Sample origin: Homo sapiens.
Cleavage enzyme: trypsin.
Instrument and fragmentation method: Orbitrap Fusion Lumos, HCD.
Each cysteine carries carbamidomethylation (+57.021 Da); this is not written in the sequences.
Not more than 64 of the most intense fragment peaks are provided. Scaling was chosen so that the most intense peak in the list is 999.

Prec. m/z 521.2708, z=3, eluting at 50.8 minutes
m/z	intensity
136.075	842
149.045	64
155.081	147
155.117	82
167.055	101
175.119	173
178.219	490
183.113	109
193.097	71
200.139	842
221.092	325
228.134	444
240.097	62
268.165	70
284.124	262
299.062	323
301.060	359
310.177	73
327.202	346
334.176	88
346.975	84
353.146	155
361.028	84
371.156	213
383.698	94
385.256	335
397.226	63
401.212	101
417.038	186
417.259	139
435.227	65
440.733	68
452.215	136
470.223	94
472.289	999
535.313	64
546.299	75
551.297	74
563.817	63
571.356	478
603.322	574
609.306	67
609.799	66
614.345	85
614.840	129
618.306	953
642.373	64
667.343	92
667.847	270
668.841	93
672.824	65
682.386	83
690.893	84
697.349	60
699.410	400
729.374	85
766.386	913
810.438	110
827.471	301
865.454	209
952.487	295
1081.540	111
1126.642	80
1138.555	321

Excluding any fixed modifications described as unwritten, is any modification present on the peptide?
Yes, specifically a diglycine remnant of ubiquitin on K12.

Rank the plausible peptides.
NLVPGESVYGEK[GG]R, probability 0.99

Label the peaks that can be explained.
175.119 = y1 +R | 417.259 = y2 +K[GG] | 546.299 = y3 +E | 603.322 = y4 +G | 766.386 = y5 +Y | 383.698 = y5^2 | 865.454 = y6 +V | 952.487 = y7 +S | 1081.540 = y8 +E | 1138.555 = y9 +G | 618.306 = y10^2 +P | 667.847 = y11^2 +V | 228.134 = b2 +NL | 327.202 = b3 +V | 697.349 = b7 | 609.306 = y10-18^2 | 609.799 = y10-17^2 | 310.177 = b3-17 | 200.139 = a2 | 155.081 = internal PG | 193.097 = internal YG-28 | 221.092 = internal YG | 284.124 = internal PGE | 371.156 = internal PGES | 470.223 = internal PGESV | 136.075 = Imm-Y

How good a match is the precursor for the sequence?
The theoretical m/z is 521.2705, which gives an error of +0.6 ppm.

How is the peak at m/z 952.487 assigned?
The peak at m/z 952.487 belongs to y7, i.e. the last 7 residues (SVYGEKR), charge 1+.

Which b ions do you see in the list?
b2, b3 and b7.